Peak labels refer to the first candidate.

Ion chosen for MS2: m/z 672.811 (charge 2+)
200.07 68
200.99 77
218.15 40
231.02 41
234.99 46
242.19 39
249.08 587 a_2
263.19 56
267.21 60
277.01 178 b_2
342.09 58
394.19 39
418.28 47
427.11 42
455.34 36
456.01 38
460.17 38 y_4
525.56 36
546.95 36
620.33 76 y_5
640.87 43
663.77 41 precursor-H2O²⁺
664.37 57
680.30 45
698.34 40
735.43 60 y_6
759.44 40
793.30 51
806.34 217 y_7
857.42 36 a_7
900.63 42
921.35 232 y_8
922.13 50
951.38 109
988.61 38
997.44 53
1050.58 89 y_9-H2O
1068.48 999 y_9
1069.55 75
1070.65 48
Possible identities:
1. YIFDADC[Carbamidomethyl]ALEK [99%]
Molecular formula: C60H89N13O20S
Theoretical neutral mass: 1343.6068 Da
Share of listed intensity explained: 64%
Backbone bonds with an ion: 6 of 10
From protein: DNA polymerase alpha catalytic subunit (Pola1, P33609)
Organism: Mus musculus
Measured neutral mass: 1343.607 Da
Residues whose order the peaks leave open: Y1-I2, A8-K11

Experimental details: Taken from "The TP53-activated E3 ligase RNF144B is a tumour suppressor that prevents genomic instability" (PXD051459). The sample under study is from Mus musculus. Sample details: material: oncogene-expressing (E1A, HRas G12V) mouse embryonic fibroblasts; genotype: Rnf144b knockdown (shRNA); medium: DMEM with 10% FBS. Protein digestion was performed with trypsin. Spectra were recorded on Orbitrap Eclipse using HCD fragmentation. The fragment scans are low resolution (about ±0.5 m/z).